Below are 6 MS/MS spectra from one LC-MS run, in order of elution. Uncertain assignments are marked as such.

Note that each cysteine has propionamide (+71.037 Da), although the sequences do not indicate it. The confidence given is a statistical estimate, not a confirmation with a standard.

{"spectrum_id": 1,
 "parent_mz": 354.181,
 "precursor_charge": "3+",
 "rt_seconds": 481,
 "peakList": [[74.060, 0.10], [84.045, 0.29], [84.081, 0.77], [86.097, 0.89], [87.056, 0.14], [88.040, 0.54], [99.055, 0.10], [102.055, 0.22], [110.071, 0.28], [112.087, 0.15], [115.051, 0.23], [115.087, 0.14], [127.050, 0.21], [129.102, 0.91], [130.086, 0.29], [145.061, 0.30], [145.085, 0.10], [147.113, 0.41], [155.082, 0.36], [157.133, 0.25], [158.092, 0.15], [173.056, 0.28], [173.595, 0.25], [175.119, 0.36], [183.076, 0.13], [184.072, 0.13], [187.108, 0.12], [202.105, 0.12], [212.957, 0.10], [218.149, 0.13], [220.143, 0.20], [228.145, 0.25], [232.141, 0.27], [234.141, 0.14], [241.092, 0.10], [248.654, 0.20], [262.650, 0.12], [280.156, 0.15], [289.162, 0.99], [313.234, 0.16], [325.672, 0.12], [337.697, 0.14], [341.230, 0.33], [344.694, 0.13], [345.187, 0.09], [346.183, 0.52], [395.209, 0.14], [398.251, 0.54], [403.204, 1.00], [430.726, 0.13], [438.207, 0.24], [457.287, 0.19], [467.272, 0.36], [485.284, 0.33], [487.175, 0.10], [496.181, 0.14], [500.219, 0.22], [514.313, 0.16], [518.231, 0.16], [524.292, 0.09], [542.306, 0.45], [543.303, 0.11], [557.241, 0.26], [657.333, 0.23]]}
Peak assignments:
86.10: imm L/I
87.06: GG-CO internal
88.04: imm D
112.09: imm R-NH3
115.05: GG internal
127.05: GS-H2O internal
145.06: GS internal
145.09: y(3)^2
158.09: y(1)-NH3
173.06: GD internal
173.60: y(4)^2
175.12: y(1)
202.11: y(5)^2
228.15: b(2)
232.14: y(2)
234.14: b(5)-H2O^2
262.65: b(6)-H2O^2
289.16: y(3)
313.23: a(3)
341.23: b(3)
346.18: y(4)
398.25: b(4)
403.20: y(5)
457.29: a(5)
467.27: b(5)-H2O
485.28: b(5)
500.22: y(6)-H2O
514.31: a(6)
518.23: y(6)
524.29: b(6)-H2O
542.31: b(6)
557.24: y(7)-H2O
657.33: b(7)
Candidate peptides: {"RALGSGDGGGGR selected as M+1": "99%"}
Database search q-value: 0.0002 | From protein: Ubiquitin-like modifier-activating enzyme 5 (UBA5, A7MAZ3) | Observed mass: 1059.521 Da (M+1 peak) | Stretches of unproven order: R1-A2

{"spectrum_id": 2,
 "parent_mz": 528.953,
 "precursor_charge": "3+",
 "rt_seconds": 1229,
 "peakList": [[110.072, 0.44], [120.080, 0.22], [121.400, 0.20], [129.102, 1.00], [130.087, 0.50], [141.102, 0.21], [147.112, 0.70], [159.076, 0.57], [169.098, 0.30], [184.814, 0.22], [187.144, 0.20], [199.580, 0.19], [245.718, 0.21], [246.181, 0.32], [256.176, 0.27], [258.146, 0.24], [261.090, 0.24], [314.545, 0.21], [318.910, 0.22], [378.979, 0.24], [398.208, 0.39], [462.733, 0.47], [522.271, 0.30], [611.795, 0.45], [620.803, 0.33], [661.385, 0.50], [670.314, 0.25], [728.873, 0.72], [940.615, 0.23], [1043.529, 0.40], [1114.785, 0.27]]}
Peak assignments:
110.07: imm H
129.10: y(1)-H2O
130.09: y(1)-NH3
147.11: y(1)
159.08: AS internal
246.18: y(2)
258.15: GTV internal
398.21: b(7)^2
462.73: b(8)^2
611.80: b(12)-H2O^2
620.80: b(12)^2
661.39: y(7)
728.87: y(14)^2
Candidate peptides: {"KPM[Oxidation]VLGH[Oxidation]EASGTVVK": "25%", "KP[Oxidation]M[Oxidation]VLGHEASGTVVK": "15%", "something unlisted": "60%"}
Observed mass: 1583.837 Da

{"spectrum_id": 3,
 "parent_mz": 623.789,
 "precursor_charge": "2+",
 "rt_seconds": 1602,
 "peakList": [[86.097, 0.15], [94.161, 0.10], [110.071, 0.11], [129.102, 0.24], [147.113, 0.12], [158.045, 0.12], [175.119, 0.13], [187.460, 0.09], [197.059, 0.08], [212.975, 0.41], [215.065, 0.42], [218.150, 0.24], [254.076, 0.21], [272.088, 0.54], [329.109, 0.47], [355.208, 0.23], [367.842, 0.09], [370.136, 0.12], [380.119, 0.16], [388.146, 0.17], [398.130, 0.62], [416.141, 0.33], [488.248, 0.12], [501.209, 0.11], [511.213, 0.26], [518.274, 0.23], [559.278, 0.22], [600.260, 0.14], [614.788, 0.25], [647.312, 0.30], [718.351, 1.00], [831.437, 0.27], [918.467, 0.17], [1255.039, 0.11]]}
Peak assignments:
86.10: imm L/I
110.07: imm H
129.10: y(1)-H2O
147.11: y(1)
158.05: b(1)
197.06: b(2)-H2O
215.07: b(2)
218.15: y(2)
254.08: b(3)-H2O
272.09: b(3)
329.11: b(4)
355.21: y(3)
388.15: a(5)
398.13: b(5)-H2O
416.14: b(5)
488.25: y(9)^2
501.21: AEYH internal
511.21: b(6)-H2O
518.27: y(4)
600.26: b(7)
614.79: parent-H2O^2
647.31: y(5)
718.35: y(6)
831.44: y(7)
918.47: y(8)
Candidate peptides: {"[Formyl]-EGGGSLAEYHAK": "90%"}
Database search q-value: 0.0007 | From protein: Apolipoprotein A-I (APOA1, P15497) | Observed mass: 1245.563 Da | Stretches of unproven order: none

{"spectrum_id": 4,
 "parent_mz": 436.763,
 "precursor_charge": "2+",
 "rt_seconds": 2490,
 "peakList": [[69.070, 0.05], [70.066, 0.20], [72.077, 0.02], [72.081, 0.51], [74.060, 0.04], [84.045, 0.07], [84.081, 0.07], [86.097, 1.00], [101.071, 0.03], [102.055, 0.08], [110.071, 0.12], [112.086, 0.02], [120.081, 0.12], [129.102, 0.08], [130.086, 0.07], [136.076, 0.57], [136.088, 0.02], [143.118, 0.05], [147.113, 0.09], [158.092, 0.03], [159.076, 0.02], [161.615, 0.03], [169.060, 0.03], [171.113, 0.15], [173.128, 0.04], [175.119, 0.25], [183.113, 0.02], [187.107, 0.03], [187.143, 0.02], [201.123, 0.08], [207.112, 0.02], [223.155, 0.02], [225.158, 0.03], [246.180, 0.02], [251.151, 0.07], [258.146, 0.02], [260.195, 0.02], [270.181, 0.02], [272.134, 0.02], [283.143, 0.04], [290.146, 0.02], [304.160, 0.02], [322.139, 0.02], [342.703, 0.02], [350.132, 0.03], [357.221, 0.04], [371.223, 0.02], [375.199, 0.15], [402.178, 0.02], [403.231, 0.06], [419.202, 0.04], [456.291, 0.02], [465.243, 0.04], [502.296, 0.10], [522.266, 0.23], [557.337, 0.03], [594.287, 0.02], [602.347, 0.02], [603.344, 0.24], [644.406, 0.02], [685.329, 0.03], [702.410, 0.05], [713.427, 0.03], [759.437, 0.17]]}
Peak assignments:
72.08: imm V
74.06: imm T
86.10: imm L/I
112.09: imm R-NH3
143.12: a(2)
158.09: y(1)-NH3
171.11: b(2)
173.13: VT-CO internal
175.12: y(1)
183.11: VT-H2O internal
201.12: VT internal
258.15: GVT internal
270.18: b(3)
272.13: y(2)-H2O
290.15: y(2)
342.70: y(6)-H2O^2
371.22: b(4)
403.23: y(3)
502.30: y(4)
603.34: y(5)
702.41: y(6)
759.44: y(7)
Candidate peptides: {"IGVTVLS[Formyl]R": "75%", "LGVTVLS[Formyl]R": "15%"}
Observed mass: 871.511 Da

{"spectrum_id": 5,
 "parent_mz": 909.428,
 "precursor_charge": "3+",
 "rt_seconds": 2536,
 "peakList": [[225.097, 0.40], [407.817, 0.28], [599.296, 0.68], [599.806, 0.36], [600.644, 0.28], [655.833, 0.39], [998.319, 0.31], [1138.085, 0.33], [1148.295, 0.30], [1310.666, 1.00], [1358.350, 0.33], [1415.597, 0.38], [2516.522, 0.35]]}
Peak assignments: no assignments
Candidate peptides: not identified
Observed mass: 2725.262 Da

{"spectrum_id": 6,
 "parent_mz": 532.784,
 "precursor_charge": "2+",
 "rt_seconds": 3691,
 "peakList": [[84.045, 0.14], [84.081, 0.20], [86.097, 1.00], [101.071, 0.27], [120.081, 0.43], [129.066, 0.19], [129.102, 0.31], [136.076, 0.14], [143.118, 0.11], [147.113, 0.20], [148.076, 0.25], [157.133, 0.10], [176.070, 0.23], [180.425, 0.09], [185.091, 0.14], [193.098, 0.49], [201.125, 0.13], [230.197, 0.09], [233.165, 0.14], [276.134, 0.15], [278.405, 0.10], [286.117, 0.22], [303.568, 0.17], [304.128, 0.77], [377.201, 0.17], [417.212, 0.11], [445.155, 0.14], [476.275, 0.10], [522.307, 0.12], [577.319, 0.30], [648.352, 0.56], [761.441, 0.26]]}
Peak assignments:
84.05: imm E-H2O
84.08: imm K-NH3
86.10: imm L/I
101.07: imm Q
120.08: imm F
129.10: y(1)-H2O
147.11: y(1)
148.08: a(1)
176.07: b(1)
201.13: TV internal
276.13: a(2)
286.12: b(2)-H2O
304.13: b(2)
377.20: y(3)
417.21: b(3)
476.28: y(4)
577.32: y(5)
648.35: y(6)
761.44: y(7)
Candidate peptides: {"[Formyl]-FQIATVTEK": "90%"}
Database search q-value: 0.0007 | From protein: Proteasome subunit beta type-4 (PSMB4, Q3T108) | Observed mass: 1063.553 Da | Stretches of unproven order: T7-E8

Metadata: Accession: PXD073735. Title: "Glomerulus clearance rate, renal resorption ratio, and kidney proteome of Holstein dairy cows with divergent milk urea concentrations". The specimen is from Bos taurus. Conditions of this sample: strain: German Holstein; material: kidney cortex and medulla; medium: total mixed ration, 15% crude protein. Protease used: trypsin. The experiment used Q Exactive HF as its mass spectrometer.